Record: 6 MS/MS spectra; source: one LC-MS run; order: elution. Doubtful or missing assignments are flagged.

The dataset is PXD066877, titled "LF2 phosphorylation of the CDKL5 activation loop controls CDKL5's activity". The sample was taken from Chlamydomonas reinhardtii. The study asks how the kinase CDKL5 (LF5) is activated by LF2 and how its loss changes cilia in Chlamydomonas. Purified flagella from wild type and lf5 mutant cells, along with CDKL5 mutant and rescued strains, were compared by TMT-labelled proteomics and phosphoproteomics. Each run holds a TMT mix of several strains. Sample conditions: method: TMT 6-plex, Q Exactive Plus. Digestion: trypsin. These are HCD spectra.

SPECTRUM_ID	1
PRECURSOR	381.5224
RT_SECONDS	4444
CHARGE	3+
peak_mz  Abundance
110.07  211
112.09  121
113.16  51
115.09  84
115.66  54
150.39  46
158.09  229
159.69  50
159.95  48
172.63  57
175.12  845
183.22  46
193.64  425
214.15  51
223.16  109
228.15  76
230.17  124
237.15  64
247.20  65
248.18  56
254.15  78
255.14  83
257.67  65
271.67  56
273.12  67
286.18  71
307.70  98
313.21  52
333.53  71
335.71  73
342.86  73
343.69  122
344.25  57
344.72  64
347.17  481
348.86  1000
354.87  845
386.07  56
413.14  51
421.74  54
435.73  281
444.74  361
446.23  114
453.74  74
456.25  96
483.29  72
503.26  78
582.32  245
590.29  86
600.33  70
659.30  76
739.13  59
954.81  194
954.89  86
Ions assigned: y1 +R 175.12 | y3 +GD 347.17 | y4 +V 446.23 | y5 +G 503.26 | y6 +S 590.29 | b1++ +[TMT6plex]-R 193.64 | y1-NH3 158.09 | y2-NH3 273.12 | y7-H3PO4 659.30 | b2-H3PO4++ 228.15 | b3-H3PO4++ 271.67 | b7-H3PO4++ 435.73 | p-H3PO4+++ 348.86 | Imm-R-NH3 112.09 | cleaved tag 230.17
Sequences that fit:
1) [TMT6plex]-RS[Phospho]SGVGDR (confidence 85%)
2) [TMT6plex]-RSS[Phospho]GVGDR (confidence 15%)
The site of the modification is ambiguous.
Cleavages seen: 6 of 7; Order taken from the database: G6-D7

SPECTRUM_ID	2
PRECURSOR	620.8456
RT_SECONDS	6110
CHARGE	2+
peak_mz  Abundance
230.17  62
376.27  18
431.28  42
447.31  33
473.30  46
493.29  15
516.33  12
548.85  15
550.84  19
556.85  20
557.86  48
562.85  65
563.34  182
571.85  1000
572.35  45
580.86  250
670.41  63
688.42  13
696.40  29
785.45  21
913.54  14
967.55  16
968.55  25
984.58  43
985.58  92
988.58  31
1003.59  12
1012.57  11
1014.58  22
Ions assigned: y1 +K[TMT6plex] 376.27 | y2 +A 447.31 | b2 +[TMT6plex]-SR 473.30 | y3-H3PO4 516.33 | y5-H3PO4 670.41 | b5-H3PO4 696.40 | p-H3PO4++ 571.85 | cleaved tag 230.17
Sequences that fit:
1) [TMT6plex]-SRPGS[Phospho]AK[TMT6plex] (confidence 90%)
2) [TMT6plex]-S[Phospho]RPGSAK[TMT6plex] (confidence 5%)
The site of the modification is ambiguous.
Cleavages seen: 3 of 6; Order taken from the database: S1-R2, P3-S5

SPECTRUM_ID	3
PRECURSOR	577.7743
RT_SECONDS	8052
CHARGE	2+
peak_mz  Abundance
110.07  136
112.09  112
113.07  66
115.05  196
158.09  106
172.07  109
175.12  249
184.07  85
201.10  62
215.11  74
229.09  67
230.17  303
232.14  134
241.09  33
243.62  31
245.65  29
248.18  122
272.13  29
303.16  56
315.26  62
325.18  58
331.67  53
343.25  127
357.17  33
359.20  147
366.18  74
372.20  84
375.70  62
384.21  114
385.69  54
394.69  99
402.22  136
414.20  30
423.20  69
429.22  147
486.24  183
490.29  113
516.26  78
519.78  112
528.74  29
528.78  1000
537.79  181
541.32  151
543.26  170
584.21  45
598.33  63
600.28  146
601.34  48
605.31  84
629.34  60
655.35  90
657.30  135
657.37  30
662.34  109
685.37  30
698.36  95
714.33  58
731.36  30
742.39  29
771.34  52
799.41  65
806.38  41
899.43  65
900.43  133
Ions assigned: y1 +R 175.12 | y3 +PS 359.20 | b2 +[TMT6plex]-GD 402.22 | b3 +N 516.26 | b4 +L 629.34 | y1-NH3 158.09 | y6-H3PO4 655.35 | y7-H3PO4++ 385.69 | b5-H3PO4 698.36 | a4 601.34 | p-H3PO4++ 528.78 | Imm-R-NH3 112.09 | cleaved tag 230.17
Sequences that fit:
1) [TMT6plex]-GDNLS[Phospho]PSR (confidence 98%)
Cleavages seen: 5 of 7; Order taken from the database: G1-D2, P6-S7

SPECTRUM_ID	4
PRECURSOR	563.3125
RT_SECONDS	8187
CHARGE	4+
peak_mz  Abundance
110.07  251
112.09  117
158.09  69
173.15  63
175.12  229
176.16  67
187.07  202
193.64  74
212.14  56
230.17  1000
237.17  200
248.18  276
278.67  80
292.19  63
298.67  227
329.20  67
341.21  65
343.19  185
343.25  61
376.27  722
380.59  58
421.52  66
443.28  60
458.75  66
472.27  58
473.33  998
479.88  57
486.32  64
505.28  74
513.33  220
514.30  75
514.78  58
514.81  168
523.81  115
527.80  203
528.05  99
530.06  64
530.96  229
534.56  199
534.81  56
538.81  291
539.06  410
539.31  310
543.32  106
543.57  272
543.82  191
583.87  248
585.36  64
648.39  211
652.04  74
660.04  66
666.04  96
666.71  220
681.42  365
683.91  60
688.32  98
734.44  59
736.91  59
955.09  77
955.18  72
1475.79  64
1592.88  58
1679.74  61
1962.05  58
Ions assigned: y1 +K[TMT6plex] 376.27 | y2 +H 513.33 | y4 +PA 681.42 | y4++ 341.21 | y7++ +GAK[TMT6plex] 583.87 | y8++ +E 648.39 | y9++ +A 683.91 | y10++ +T 734.44 | b1++ +[TMT6plex]-R 193.64 | b3-H3PO4++ 278.67 | b4-H3PO4++ 343.19 | p-H3PO4++++ 538.81 | internal GAK[TMT6plex] 486.32 | Imm-H 110.07 | Imm-R-NH3 112.09 | cleaved tag 230.17 | p-H3PO4++++ 13C 539.06 | p-H3PO4++++ 13C2 539.31
Sequences that fit:
1) [TMT6plex]-RTS[Phospho]ETAEGAK[TMT6plex]PAHK[TMT6plex] (confidence 65%)
2) [TMT6plex]-RT[Phospho]SETAEGAK[TMT6plex]PAHK[TMT6plex] (confidence 35%)
The site of the modification is ambiguous.

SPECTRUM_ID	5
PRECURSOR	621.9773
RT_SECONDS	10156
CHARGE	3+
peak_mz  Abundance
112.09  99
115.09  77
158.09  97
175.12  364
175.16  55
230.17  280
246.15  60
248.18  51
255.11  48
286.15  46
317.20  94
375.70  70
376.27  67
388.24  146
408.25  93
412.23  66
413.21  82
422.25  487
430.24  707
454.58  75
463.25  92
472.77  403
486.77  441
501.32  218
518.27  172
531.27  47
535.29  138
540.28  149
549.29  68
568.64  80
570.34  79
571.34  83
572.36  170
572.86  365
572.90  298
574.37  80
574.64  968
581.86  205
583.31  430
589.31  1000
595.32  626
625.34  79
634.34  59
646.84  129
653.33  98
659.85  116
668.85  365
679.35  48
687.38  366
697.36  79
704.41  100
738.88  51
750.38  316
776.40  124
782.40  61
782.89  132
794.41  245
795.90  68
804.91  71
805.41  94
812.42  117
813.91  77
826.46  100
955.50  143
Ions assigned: y1 +R 175.12 | y2 +A 246.15 | y4 +PS 430.24 | b1 +[TMT6plex]-S 317.20 | b2 +A 388.24 | b3 +L 501.32 | b4 +A 572.36 | b5 +D 687.38 | b6++ +R 422.25 | b7++ +E 486.77 | b8++ +P 535.29 | b10++ +PT 634.34 | y1-NH3 158.09 | y4-H2O 412.23 | y4-NH3 413.21 | y7-H3PO4 697.36 | y8-H3PO4 794.41 | y10-H3PO4++ 540.28 | b6-NH3 826.46 | b7-NH3 955.50 | b10-H2O++ 625.34 | b11-H3PO4++ 668.85 | p-H3PO4+++ 589.31 | internal RE 286.15 | Imm-R-NH3 112.09 | cleaved tag 230.17
Sequences that fit:
1) [TMT6plex]-SALADREPPTS[Phospho]PSAR (confidence 95%)
Cleavages seen: 12 of 14; Order taken from the database: P9-T10, P12-S13

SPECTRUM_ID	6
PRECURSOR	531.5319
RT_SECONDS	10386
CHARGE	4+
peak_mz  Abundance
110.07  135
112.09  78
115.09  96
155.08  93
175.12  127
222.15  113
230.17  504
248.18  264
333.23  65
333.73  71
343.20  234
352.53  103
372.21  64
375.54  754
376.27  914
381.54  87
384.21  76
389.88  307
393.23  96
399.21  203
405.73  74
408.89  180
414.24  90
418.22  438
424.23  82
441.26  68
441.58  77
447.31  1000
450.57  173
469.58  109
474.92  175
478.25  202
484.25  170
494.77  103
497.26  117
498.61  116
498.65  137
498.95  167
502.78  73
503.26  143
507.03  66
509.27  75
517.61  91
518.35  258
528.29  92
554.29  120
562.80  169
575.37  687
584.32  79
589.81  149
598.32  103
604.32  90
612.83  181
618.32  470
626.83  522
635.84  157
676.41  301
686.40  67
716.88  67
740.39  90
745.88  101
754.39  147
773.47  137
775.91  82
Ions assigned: y1 +K[TMT6plex] 376.27 | y2 +A 447.31 | y3 +A 518.35 | y4 +G 575.37 | y5 +T 676.41 | y6 +P 773.47 | b2++ +[TMT6plex]-GR 222.15 | b5++ +PMR 414.24 | b7++ +PM 528.29 | b7+++ 352.53 | b5-NH3++ 405.73 | b8-H3PO4++ 562.80 | b9-H3PO4++ 598.32 | b10-H3PO4++ 626.83 | b13-H3PO4++ 754.39 | p-H3PO4++++ 507.03 | Imm-R-NH3 112.09 | cleaved tag 230.17
Sequences that fit:
1) [TMT6plex]-GRPMRPMS[Phospho]AGPTGAAK[TMT6plex] (confidence 99%)
Cleavages seen: 9 of 15; Order taken from the database: G1-R2, P3-R5, P6-M7, S8-G10